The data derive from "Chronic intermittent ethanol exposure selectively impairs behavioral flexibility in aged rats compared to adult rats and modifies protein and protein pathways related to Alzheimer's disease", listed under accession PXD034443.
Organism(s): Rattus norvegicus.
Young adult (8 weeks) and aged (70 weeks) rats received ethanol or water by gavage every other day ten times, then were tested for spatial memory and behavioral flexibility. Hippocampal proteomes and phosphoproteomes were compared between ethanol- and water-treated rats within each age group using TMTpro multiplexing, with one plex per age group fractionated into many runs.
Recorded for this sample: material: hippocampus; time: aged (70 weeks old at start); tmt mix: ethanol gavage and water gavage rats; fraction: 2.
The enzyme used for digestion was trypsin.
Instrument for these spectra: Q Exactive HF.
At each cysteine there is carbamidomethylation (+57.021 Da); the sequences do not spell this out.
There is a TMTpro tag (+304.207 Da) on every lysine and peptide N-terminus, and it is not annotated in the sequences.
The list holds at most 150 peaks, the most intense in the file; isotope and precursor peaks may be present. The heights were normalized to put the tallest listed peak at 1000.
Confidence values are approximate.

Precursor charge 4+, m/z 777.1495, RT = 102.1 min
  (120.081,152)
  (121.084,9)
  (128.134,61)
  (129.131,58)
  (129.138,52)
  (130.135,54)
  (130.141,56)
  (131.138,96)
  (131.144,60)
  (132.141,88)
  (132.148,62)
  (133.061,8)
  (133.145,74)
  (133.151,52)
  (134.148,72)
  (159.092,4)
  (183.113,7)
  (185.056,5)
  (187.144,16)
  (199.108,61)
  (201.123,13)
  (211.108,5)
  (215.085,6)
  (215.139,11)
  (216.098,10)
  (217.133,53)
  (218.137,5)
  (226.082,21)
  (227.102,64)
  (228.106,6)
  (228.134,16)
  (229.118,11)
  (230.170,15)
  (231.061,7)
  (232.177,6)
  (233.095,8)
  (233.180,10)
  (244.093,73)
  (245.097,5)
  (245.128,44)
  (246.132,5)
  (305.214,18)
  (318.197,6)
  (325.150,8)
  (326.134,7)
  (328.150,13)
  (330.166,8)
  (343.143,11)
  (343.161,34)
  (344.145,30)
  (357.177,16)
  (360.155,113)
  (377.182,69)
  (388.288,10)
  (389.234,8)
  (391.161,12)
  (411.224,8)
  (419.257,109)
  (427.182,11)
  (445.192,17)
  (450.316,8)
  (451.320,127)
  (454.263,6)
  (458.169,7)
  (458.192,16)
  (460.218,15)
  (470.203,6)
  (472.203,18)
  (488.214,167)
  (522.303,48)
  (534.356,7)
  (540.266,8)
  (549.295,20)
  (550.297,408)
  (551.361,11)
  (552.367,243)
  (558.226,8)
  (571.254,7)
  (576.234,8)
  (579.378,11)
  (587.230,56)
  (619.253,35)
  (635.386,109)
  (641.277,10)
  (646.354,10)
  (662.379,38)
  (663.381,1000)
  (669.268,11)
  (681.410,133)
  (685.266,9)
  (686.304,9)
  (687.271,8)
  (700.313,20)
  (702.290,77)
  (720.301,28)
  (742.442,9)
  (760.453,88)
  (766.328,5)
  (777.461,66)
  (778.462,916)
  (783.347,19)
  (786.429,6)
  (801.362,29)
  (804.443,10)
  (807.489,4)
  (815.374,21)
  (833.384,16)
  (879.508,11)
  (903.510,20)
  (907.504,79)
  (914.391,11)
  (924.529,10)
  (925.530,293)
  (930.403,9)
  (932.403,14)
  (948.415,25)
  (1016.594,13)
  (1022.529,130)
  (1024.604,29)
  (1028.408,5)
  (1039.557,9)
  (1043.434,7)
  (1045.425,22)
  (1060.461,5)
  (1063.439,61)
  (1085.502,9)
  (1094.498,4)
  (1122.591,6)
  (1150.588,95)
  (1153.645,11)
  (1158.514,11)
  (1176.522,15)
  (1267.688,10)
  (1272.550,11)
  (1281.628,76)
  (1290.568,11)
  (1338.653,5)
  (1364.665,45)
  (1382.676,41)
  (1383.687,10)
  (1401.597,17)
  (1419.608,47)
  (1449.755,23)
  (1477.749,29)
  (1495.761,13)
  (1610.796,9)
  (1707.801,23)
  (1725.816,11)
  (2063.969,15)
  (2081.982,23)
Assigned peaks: 451.320 [y1 +K], 552.367 [y2 +T], 681.410 [y3 +E], 925.530 [y5 +FP], 1024.604 [y6 +V], 1153.645 [y7 +E], 1267.688 [y8 +N], 419.257 [b1 +N], 550.297 [b2 +M], 663.381 [b3 +I], 907.504 [b5 +PF], 1022.529 [b6 +D], 1150.588 [b7 +Q], 1281.628 [b8 +M], 1382.676 [b9 +T], 1495.761 [b10 +I], 1610.796 [b11 +D], 1725.816 [b12 +D], 2081.982 [b15 +LNE], 534.356 [y2-H2O], 760.453 [y4-H2O], 454.263 [y5-H2O²⁺], 646.354 [b3-NH3], 1364.665 [b9-H2O], 1477.749 [b10-H2O], 1707.801 [b12-H2O], 2063.969 [b15-H2O], 522.303 [a2], 635.386 [a3], 879.508 [a5], 1122.591 [a7], 187.144 [int(TI-CO)], 199.108 [int(PE-CO)], 201.123 [int(ID-CO)], 215.085 [int(MT-H2O)], 215.139 [int(TI)], 216.098 [int(DQ-CO)], 217.133 [int(PF-CO)], 227.102 [int(PE)], 228.134 [int(LN)], 229.118 [int(ID)], 231.061 [int(DD)], 233.095 [int(MT)], 244.093 [int(DQ)], 245.128 [int(PF)], 328.150 [int(PET)], 330.166 [int(TID)], 343.161 [int(DLN)], 344.145 [int(IDD)], 357.177 [int(LNE)], 360.155 [int(PFD)], 391.161 [int(FDQ)], 445.192 [int(TIDD)], 472.203 [int(DLNE)], 488.214 [int(PFDQ)], 619.253 [int(PFDQM)], 720.301 [int(PFDQMT)], 120.081 [imm. F], 305.214 [tag ion], 128.134 [tag reporter], 129.131 [tag reporter], 129.138 [tag reporter], 130.135 [tag reporter], 130.141 [tag reporter], 131.138 [tag reporter], 131.144 [tag reporter], 132.141 [tag reporter], 132.148 [tag reporter], 133.145 [tag reporter], 133.151 [tag reporter], 134.148 [tag reporter], 121.084 [imm. F M+1], 218.137 [int(PF-CO) M+1], 228.106 [int(PE) M+1], 245.097 [int(DQ) M+1], 246.132 [int(PF) M+1], 1383.687 [b9 M+1]
Sequence: NMIPFDQMTIDDLNEVFPETK, probability 0.99
Mods: only the fixed ones
Formula: C126[13C]14H219N27[15N]4O43S2
Mass error: -0.2 ppm
Backbone bonds with an ion: 18 of 20
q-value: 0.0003
Measured neutral mass: 3104.569 Da
Order not shown by the fragments: P4-F5, F17-P18